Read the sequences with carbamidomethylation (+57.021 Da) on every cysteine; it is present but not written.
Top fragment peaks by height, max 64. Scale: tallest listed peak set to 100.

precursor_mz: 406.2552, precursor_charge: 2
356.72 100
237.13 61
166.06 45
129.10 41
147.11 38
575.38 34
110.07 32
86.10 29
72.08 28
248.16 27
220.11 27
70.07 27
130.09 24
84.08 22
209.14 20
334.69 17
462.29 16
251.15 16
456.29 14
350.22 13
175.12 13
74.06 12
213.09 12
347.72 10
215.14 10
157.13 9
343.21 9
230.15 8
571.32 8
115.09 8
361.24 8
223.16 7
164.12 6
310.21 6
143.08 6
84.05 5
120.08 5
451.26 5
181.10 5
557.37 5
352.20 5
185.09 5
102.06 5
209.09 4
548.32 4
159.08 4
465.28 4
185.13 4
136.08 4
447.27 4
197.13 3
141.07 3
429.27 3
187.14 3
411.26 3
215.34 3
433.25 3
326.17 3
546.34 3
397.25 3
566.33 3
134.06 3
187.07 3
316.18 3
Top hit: VHLTLTK
Probability: 99%
Close rivals: nothing close
Chemical formula: C37H66N10O10 | Precursor error: -0.6 ppm | Intensity explained: 68% | Bond coverage: 6 of 6 | Source protein: 4-diphosphocytidyl-2-C-methyl-D-erythritol kinase (ispE, Q0RCC7) | Position in protein: 134-140 | Species: Frankia alni | Observed mass: 810.496 Da | Residues whose order the peaks leave open: none
Ions assigned: immonium V (72.08); immonium T (74.06); immonium K-NH3 (84.08); immonium L/I (86.10); immonium H (110.07); y1-H2O (129.10); y1-NH3 (130.09); y1 (147.11); int LT-CO (187.14); int LT-H2O (197.13); a2 (209.14); int LT (215.14); int HL-CO (223.16); y2-H2O (230.15); b2 (237.13); y2 (248.16); int HL (251.15); y6-H2O++ (347.72); b3 (350.22); int HLT (352.20); y6++ (356.72); y3 (361.24); parent-H2O++ (397.25); int LTLT (429.27); b4-H2O (433.25); b4 (451.26); y4 (462.29); int HLTL (465.28); b5-H2O (546.34); y5-H2O (557.37); y5 (575.38)

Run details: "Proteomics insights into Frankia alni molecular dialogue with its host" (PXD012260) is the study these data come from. The sample material stems from Frankia alni ACN14a. Experimental condition: strain: ACN14a. Peptides were generated by digestion with trypsin. The instrument was Q Exactive.